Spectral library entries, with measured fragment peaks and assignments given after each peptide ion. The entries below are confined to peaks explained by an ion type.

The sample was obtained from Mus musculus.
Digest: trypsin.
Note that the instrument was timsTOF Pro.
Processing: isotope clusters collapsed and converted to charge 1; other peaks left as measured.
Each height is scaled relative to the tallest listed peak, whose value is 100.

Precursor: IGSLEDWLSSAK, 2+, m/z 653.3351
201.124 5 y2-NH3+
240.129 4 b3-H2O+
258.141 4 b3+
305.179 13 y3+
374.201 4 y4-H2O+
392.216 11 y4+
415.196 5 internal DWL
500.262 10 b5+
505.294 26 y5+
544.237 5 internal LEDW
596.799 5 y11++
615.293 7 b6+
644.836 7 parent-NH3++
691.370 9 y6+
783.365 5 b7-H2O+
788.390 5 y7-H2O+
801.365 5 b7+
806.404 19 y7+
917.426 10 y8-H2O+
935.439 100 y8+
1048.535 22 y9+
1135.557 39 y10+
1174.584 5 y11-H2O+
1192.580 49 y11+
Match probability: 99%

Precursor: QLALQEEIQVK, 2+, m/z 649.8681
224.137 6 b2-H2O+
228.170 8 y2-H2O+
313.185 38 b3+
357.214 11 y3-NH3+
369.140 8 internal QEE-H2O
387.149 11 internal QEE
408.254 9 b4-H2O+
428.229 9 y7-H2O++
487.318 22 y4+
500.233 31 internal LQEE
537.311 23 b5-NH3+
616.370 13 y5+
666.347 7 b6-NH3+
727.395 12 y6-H2O+
745.407 91 y6+
794.410 14 b7-H2O+
795.401 16 b7-NH3+
812.400 10 b7+
855.458 33 y7-H2O+
856.447 29 y7-NH3+
873.467 76 y7+
969.536 8 y8-NH3+
986.565 12 y8+
1035.537 18 b9-H2O+
1057.589 100 y9+
1170.661 9 y10+
Match probability: 99%

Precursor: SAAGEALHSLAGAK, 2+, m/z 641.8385
322.190 30 internal ALH
425.253 34 y9-H2O++
469.201 25 b6-H2O+
546.326 100 y6+
562.814 35 y12++
582.281 12 b7-H2O+
683.383 63 y7+
796.465 63 y8+
824.389 40 b9+
867.501 46 y9+
868.505 46 y9+ 13C
979.507 25 y10-NH3+
1053.573 53 y11+
1124.604 54 y12+
Match probability: 99%